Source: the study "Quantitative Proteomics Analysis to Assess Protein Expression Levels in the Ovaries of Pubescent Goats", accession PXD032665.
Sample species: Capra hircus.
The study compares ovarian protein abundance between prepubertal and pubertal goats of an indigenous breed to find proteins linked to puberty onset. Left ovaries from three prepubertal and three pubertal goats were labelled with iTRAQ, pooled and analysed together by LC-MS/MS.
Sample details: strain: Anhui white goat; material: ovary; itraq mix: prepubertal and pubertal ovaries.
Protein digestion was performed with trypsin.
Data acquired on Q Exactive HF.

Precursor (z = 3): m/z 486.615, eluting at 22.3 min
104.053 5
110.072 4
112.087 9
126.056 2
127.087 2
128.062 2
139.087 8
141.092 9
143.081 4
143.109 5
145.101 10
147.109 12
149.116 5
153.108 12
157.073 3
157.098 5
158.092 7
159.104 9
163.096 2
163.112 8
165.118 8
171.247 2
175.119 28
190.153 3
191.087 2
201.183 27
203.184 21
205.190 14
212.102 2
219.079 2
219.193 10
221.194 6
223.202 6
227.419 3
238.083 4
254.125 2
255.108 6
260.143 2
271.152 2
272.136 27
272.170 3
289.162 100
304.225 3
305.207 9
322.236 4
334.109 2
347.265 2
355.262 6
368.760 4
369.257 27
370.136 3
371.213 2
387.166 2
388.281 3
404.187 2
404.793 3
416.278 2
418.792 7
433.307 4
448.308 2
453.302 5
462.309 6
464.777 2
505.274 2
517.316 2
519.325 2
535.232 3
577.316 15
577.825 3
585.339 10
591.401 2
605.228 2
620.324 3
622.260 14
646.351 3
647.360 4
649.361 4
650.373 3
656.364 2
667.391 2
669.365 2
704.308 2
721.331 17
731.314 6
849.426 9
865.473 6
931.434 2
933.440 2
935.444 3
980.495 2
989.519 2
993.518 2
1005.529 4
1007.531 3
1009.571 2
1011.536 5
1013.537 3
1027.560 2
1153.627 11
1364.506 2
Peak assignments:
175.12	y1
289.16	y2
404.19	y3
535.23	y4
622.26	y5
721.33	y6
369.26	b1++
418.79	b2++
462.31	b3++
585.34	b5++
158.09	y1-NH3
271.15	y2-H2O
272.14	y2-NH3
387.17	y3-NH3
605.23	y5-NH3
704.31	y6-NH3
453.30	b3-H2O++
519.33	b4-NH3++
219.08	internal SM
334.11	internal SMD
104.05	immonium M
112.09	immonium R-NH3
Assignment: [iTRAQ8plex]-K[iTRAQ8plex]VSMDNR (near certain)
Mods: an iTRAQ 8-plex tag on the N-terminus and an iTRAQ 8-plex tag on K1 | Calculated mass: 1456.8282 Da | Share of listed intensity explained: 43% | Bonds covered: 6 of 6 | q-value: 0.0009